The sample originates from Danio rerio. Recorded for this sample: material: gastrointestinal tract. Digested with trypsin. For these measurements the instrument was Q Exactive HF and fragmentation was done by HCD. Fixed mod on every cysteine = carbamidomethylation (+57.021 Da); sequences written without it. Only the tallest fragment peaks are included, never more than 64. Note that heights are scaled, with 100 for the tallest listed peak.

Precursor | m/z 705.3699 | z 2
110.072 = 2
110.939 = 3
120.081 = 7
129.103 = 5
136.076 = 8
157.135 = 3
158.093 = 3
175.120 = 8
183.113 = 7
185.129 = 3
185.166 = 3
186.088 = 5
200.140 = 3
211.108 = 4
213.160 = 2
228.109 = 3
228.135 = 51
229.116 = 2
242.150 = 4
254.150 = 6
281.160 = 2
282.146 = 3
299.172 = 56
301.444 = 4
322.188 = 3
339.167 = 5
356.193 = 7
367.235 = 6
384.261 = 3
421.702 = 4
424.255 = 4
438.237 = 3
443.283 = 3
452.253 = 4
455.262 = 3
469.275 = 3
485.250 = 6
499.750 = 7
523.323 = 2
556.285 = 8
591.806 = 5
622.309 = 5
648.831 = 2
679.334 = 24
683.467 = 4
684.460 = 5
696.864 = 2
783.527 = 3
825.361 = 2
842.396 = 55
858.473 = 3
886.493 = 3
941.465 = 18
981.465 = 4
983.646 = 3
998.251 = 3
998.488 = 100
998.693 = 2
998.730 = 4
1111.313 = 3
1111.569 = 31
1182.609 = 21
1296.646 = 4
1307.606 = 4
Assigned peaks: 175.120: y1; 322.188: y2; 485.250: y3; 622.309: y4; 679.334: y5; 842.396: y6; 421.702: y6++; 941.465: y7; 998.488: y8; 499.750: y8++; 1111.569: y9; 556.285: y9++; 1182.609: y10; 591.806: y10++; 1296.646: y11; 648.831: y11++; 228.135: b2; 299.172: b3; 469.275: b5; 158.093: y1-NH3; 825.361: y6-NH3; 981.465: y8-NH3; 211.108: b2-NH3; 281.160: b3-H2O; 282.146: b3-NH3; 452.253: b5-NH3; 200.140: a2; 696.864: prec-NH3++; 157.135: int(AL-CO); 185.129: int(AL); 186.088: int(NA); 242.150: int(ALG); 356.193: int(NALG); 110.072: imm. H; 120.081: imm. F; 136.076: imm. Y
Possible sequences:
  LNALGVYGHYFR, probability 0.99
Explained intensity: 83%
Backbone bonds with an ion: 11 of 11
Source protein: Apolipoprotein A-II (apoa2, B3DFP9)
Position in protein: 104-115
Protein's organism: Danio rerio
Observed mass: 1408.725 Da
Order not fixed by the main ion series: none